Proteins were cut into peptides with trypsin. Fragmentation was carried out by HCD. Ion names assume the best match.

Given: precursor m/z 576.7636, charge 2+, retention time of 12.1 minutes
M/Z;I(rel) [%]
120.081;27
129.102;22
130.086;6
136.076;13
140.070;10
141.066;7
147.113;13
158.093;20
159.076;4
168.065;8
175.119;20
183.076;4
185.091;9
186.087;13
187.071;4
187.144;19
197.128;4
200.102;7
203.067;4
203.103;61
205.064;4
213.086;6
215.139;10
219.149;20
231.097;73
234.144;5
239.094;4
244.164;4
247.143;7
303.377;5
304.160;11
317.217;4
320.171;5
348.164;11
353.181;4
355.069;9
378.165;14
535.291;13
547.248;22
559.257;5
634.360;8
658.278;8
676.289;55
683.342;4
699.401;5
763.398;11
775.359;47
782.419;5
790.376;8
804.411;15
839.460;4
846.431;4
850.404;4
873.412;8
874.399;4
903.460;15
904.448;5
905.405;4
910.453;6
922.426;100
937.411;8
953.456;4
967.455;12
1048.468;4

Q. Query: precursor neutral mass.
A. A neutral mass of 1151.513 Da follows from (m/z − 1.00728) × 2.

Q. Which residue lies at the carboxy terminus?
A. Arginine, R.

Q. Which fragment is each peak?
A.
175.119 y1 +R
304.160 y2 +E
547.248 y4 +NE
676.289 y5 +E
775.359 y6 +V
922.426 y7 +F
231.097 b2 +TE
378.165 b3 +F
158.093 y1-NH3
658.278 y5-H2O
905.405 y7-NH3
213.086 b2-H2O
203.103 a2
219.149 int FV-CO
247.143 int FV
120.081 immonium F

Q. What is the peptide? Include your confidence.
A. TEFVENEER, 99%

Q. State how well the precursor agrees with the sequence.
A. A theoretical m/z of 576.7620 puts the error at +2.7 ppm.